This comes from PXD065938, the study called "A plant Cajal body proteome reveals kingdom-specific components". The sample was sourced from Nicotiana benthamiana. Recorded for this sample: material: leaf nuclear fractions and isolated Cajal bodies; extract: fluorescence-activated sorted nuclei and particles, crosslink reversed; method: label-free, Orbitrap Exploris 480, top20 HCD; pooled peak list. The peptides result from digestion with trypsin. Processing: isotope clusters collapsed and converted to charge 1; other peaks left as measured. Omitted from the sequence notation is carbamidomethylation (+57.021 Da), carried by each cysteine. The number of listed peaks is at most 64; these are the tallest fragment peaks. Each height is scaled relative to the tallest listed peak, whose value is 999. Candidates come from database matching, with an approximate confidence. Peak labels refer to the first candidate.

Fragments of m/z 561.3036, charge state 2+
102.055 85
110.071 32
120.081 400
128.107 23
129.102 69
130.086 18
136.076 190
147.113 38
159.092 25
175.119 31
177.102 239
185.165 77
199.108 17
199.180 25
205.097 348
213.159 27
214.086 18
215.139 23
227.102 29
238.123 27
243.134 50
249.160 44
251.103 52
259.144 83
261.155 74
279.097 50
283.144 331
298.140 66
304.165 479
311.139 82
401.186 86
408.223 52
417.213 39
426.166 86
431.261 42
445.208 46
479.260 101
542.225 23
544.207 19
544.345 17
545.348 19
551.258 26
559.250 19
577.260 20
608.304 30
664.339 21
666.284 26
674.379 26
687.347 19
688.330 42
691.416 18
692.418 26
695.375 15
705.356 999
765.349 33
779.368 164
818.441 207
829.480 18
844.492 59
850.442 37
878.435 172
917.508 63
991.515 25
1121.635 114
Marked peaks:
- 147.113: y1
- 261.155: y2
- 408.223: y3
- 479.260: y4
- 608.304: y5
- 705.356: y6
- 818.441: y7
- 917.508: y8
- 205.097: b2
- 304.165: b3
- 129.102: y1-H2O
- 130.086: y1-NH3
- 687.347: y6-H2O
- 688.330: y6-NH3
- 177.102: a2
- 185.165: VI-CO internal
- 199.108: PE-CO internal
- 213.159: VI internal
- 227.102: PE internal
- 298.140: PEA internal
- 445.208: PEAF internal
- 559.250: PEAFN internal
- 102.055: imm. E
- 120.081: imm. F
Call: GFVIPEAFNK
Certainty: confident, 99%
Next best: none close
Molecular formula: C54H80N12O14 | Precursor error: +0.8 ppm | Share of listed intensity explained: 62% | Cleavages seen: 8 of 9 | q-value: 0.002 | Observed mass: 1120.593 Da | Termini: one end was not made by the enzyme